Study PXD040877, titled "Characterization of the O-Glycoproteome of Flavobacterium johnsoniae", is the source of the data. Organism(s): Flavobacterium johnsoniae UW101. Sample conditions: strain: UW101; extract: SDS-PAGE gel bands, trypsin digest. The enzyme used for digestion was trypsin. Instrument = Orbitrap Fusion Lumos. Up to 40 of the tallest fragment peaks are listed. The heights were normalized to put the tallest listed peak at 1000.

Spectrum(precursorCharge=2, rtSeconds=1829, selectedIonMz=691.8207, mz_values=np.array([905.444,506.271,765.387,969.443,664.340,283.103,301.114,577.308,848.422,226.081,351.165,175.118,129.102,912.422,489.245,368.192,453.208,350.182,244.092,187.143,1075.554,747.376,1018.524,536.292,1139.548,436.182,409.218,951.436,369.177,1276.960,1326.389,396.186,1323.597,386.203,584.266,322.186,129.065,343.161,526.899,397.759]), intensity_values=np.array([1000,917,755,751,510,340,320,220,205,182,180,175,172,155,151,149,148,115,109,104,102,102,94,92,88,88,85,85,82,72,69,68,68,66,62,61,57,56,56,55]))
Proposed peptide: ENGLGM(ox)TSAPSFR
Confidence: 99%
Modifications: oxidation on M6
Calculated mass: 1381.6296 Da
Backbone bonds with an ion: 11 of 12
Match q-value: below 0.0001
Organism: Flavobacterium johnsoniae
Precursor neutral mass: 1381.627 Da
Order not fixed by the main ion series: E1-N2
Marked peaks:
175.118,y1
226.081,b2-H2O
244.092,b2
283.103,b3-H2O
301.114,b3
322.186,y2
343.161,internal SAPS
396.186,b4-H2O
409.218,y3
453.208,b5-H2O
489.245,y4-NH3
506.271,y4
577.308,y5
664.340,y6
747.376,y7-H2O
765.387,y7
848.422,y8-CH4SO
905.444,y9-CH4SO
912.422,y8
951.436,y9-H2O
969.443,y9
1018.524,y10-CH4SO
1075.554,y11-CH4SO
1139.548,y11